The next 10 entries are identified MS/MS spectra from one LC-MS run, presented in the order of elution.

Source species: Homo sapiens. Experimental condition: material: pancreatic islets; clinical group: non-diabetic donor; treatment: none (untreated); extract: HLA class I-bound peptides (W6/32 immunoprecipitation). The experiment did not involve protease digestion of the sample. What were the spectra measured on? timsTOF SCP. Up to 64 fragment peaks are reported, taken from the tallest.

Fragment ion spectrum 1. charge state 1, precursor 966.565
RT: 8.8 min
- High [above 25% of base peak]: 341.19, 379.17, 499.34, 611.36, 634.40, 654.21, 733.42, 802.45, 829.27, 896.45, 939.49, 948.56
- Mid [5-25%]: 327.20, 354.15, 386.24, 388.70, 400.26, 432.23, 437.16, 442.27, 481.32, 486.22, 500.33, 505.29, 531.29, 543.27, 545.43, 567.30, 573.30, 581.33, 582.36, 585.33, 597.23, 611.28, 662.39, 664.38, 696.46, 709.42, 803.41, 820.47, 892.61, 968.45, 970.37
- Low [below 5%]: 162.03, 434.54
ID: AVSKLYASK
P(correct): 0.99
Other possibilities: none
Share of listed intensity explained: 24%
Species: Homo sapiens
Assignments:
581.33 → y5
709.42 → y6
386.24 → b4
662.39 → b6
733.42 → b7
481.32 → b5-H2O
802.45 → b8-H2O
634.40 → a6
948.56 → p-H2O

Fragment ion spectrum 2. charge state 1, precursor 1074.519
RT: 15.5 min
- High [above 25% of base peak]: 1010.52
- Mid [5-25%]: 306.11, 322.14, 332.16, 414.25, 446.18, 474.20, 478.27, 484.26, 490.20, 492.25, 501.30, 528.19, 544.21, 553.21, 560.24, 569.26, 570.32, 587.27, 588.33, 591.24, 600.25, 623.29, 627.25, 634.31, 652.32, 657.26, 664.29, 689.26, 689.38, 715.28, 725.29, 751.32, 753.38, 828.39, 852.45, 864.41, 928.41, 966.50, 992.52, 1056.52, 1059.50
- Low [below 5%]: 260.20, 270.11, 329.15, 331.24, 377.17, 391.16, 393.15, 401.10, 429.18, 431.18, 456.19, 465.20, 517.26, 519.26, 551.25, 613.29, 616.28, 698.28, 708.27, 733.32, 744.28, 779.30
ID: GTYTSSM[+15.9949]ALK
P(correct): 0.90
Other possibilities: none
Share of listed intensity explained: 48%
Species: Homo sapiens
Assignments:
260.20 → y2
331.24 → y3
478.27 → y4
652.32 → y6
753.38 → y7
322.14 → b3
744.28 → b7
928.41 → b9
501.30 → y5-CH4SO
588.33 → y6-CH4SO
689.38 → y7-CH4SO
852.45 → y8-CH4SO
751.32 → b8-CH4SO
864.41 → b9-CH4SO
1010.52 → p-CH4SO
1056.52 → p-H2O

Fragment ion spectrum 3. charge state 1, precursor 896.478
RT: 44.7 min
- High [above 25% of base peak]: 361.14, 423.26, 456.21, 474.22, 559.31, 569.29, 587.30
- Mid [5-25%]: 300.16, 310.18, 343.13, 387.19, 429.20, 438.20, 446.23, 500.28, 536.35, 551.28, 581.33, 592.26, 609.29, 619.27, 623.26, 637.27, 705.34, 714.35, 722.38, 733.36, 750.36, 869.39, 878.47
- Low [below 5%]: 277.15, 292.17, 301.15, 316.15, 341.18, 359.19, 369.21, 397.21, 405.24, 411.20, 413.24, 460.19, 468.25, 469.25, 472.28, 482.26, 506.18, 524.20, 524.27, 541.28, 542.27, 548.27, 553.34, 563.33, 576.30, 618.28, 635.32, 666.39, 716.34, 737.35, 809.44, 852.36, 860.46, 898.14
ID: SSGELIYK
P(correct): 0.99
Other possibilities: none
Share of listed intensity explained: 69%
Species: Homo sapiens
Assignments:
310.18 → y2
423.26 → y3
536.35 → y4
809.44 → y7
361.14 → b4
474.22 → b5
587.30 → b6
750.36 → b7
292.17 → y2-H2O
405.24 → y3-H2O
343.13 → b4-H2O
456.21 → b5-H2O
569.29 → b6-H2O
446.23 → a5
559.31 → a6
722.38 → a7
878.47 → p-H2O
277.15 → int IY
300.16 → int GEL
387.19 → int SGEL
413.24 → int GELI

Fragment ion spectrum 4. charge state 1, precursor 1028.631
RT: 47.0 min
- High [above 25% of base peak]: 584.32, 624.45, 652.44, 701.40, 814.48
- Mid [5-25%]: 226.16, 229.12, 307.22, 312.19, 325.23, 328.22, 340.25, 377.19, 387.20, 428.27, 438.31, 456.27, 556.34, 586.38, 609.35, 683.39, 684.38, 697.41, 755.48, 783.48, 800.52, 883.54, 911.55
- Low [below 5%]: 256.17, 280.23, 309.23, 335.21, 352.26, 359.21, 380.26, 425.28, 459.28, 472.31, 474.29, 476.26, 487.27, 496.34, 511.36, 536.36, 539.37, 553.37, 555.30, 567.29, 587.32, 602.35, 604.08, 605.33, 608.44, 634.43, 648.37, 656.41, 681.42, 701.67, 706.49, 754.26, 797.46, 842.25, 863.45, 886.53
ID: TILPKVMQV
P(correct): 0.99
Other possibilities: none
Share of listed intensity explained: 70%
Species: Homo sapiens
Assignments:
377.19 → y3
476.26 → y4
701.40 → y6
814.48 → y7
328.22 → b3
425.28 → b4
553.37 → b5
652.44 → b6
783.48 → b7
911.55 → b8
587.32 → y5-NH3
684.38 → y6-NH3
797.46 → y7-NH3
634.43 → b6-H2O
624.45 → a6
755.48 → a7
883.54 → a8
226.16 → int PK
325.23 → int PKV
359.21 → int KVM
438.31 → int LPKV
456.27 → int PKVM
487.27 → int KVMQ
584.32 → int PKVMQ

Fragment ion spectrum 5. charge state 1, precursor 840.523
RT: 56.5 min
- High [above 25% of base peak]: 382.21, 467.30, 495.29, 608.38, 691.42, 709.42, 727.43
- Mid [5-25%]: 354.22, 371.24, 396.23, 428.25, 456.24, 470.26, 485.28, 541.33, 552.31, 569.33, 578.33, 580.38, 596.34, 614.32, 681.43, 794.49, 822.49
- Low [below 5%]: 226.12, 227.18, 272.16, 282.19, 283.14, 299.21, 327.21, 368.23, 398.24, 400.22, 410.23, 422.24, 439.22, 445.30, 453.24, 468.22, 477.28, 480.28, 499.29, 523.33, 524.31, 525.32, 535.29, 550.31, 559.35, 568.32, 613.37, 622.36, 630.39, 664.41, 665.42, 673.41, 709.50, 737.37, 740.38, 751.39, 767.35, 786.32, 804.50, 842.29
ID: IPAGGVLTL
P(correct): 0.95
Other possibilities: none
Share of listed intensity explained: 67%
Species: Homo sapiens
Assignments:
445.30 → y4
559.35 → y6
630.39 → y7
727.43 → y8
396.23 → b5
495.29 → b6
608.38 → b7
709.42 → b8
477.28 → b6-H2O
691.42 → b8-H2O
368.23 → a5
467.30 → a6
580.38 → a7
681.43 → a8
226.12 → int PAG
283.14 → int PAGG
327.21 → int GGVL
382.21 → int PAGGV

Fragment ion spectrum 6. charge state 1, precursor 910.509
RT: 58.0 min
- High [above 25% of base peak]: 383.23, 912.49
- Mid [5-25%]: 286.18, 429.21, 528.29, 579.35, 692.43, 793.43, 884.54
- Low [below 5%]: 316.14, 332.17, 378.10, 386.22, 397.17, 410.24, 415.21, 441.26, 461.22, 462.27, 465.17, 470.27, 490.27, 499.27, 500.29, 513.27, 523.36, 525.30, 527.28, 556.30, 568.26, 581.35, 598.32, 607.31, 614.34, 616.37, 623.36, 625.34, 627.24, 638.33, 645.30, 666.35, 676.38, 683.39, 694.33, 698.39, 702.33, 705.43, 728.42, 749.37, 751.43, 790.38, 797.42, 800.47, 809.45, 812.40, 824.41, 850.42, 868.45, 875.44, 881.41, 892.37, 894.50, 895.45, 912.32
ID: SMLPVPPAV
P(correct): 0.99
Other possibilities: none
Share of listed intensity explained: 50%
Species: Homo sapiens
Assignments:
286.18 → y3
383.23 → y4
579.35 → y6
692.43 → y7
332.17 → b3
429.21 → b4
528.29 → b5
625.34 → b6
793.43 → b8
441.26 → int MLPV
462.27 → int PVPPA

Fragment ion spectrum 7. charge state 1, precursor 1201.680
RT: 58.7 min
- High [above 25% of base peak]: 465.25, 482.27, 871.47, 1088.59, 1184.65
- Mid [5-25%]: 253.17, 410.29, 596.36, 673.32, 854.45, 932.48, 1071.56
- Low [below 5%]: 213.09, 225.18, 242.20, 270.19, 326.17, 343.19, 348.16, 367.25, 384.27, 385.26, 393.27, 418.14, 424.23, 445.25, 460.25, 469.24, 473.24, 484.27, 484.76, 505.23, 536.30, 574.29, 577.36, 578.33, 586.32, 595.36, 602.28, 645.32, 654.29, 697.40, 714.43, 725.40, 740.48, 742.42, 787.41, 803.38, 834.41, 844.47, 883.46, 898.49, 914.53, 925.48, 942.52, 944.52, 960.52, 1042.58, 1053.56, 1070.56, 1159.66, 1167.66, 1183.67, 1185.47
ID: RLPDIFEAQI
P(correct): 0.99
Other possibilities: none
Share of listed intensity explained: 46%
Species: Homo sapiens
Assignments:
460.25 → y4
932.48 → y8
270.19 → b2
367.25 → b3
482.27 → b4
595.36 → b5
871.47 → b7
1070.56 → b9
577.36 → b5-H2O
578.33 → b5-NH3
725.40 → b6-NH3
854.45 → b7-NH3
925.48 → b8-NH3
242.20 → a2
1042.58 → a9
1183.67 → p-H2O
213.09 → int PD
326.17 → int LPD
348.16 → int FEA
473.24 → int PDIF
505.23 → int DIFE
602.28 → int PDIFE
673.32 → int PDIFEA

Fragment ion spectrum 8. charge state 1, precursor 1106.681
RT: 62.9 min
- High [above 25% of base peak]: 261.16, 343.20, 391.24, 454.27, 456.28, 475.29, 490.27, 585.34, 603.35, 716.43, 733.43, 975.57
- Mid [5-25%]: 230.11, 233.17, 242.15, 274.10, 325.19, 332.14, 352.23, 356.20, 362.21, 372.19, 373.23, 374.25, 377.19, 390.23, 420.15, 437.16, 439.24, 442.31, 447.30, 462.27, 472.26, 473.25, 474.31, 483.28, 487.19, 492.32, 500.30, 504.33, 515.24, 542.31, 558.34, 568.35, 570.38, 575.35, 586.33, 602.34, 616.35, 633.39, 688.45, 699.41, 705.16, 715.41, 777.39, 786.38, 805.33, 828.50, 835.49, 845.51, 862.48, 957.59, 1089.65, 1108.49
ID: FLITQLKML
P(correct): 0.99
Other possibilities: none
Share of listed intensity explained: 59%
Species: Homo sapiens
Assignments:
391.24 → y3
504.33 → y4
733.43 → y6
261.16 → b2
374.25 → b3
475.29 → b4
603.35 → b5
716.43 → b6
975.57 → b8
373.23 → y3-H2O
715.41 → y6-H2O
828.50 → y7-H2O
585.34 → b5-H2O
586.33 → b5-NH3
699.41 → b6-NH3
233.17 → a2
447.30 → a4
575.35 → a5
688.45 → a6
1089.65 → p-NH3
230.11 → int TQ
242.15 → int QL
325.19 → int ITQ-H2O
343.20 → int ITQ
456.28 → int LITQ

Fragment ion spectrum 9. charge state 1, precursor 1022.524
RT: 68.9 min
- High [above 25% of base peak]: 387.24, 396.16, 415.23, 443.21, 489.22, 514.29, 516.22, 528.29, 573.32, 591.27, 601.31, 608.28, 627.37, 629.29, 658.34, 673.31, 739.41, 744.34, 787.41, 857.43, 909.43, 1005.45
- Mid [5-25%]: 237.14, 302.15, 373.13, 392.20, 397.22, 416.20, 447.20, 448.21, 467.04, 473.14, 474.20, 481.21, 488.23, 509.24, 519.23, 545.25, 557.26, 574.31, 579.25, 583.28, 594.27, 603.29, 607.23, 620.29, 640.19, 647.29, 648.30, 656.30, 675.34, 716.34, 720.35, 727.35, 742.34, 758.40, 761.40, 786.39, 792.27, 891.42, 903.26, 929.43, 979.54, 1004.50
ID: IPGFWGQAF
P(correct): 0.99
Other possibilities: none
Share of listed intensity explained: 40%
Species: Homo sapiens
Assignments:
608.28 → y5
909.43 → y8
415.23 → b4
601.31 → b5
658.34 → b6
786.39 → b7
857.43 → b8
591.27 → y5-NH3
397.22 → b4-H2O
583.28 → b5-H2O
387.24 → a4
573.32 → a5
758.40 → a7
1004.50 → p-H2O
1005.45 → p-NH3
302.15 → int PGF
488.23 → int PGFW
519.23 → int FWGQ
545.25 → int PGFWG
673.31 → int PGFWGQ

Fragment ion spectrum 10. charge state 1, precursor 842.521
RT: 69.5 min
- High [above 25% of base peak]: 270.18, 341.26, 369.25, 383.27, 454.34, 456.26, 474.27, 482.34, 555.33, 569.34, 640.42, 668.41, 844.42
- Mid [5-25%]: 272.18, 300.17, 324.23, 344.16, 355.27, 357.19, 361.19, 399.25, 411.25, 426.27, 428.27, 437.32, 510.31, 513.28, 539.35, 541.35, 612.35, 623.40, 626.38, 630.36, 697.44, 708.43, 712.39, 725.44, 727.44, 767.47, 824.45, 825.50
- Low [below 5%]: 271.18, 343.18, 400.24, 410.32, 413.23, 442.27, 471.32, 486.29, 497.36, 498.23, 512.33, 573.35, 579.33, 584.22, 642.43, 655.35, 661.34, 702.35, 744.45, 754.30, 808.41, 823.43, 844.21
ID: VLGVIWGV
P(correct): 0.99
Other possibilities: none
Share of listed intensity explained: 59%
Species: Homo sapiens
Assignments:
361.19 → y3
474.27 → y4
573.35 → y5
630.36 → y6
270.18 → b3
369.25 → b4
482.34 → b5
668.41 → b6
725.44 → b7
343.18 → y3-H2O
456.26 → y4-H2O
341.26 → a4
454.34 → a5
640.42 → a6
697.44 → a7
825.50 → p-NH3
357.19 → int IWG
383.27 → int LGVI
399.25 → int VIW
271.18 → b3+i
400.24 → int VIW+i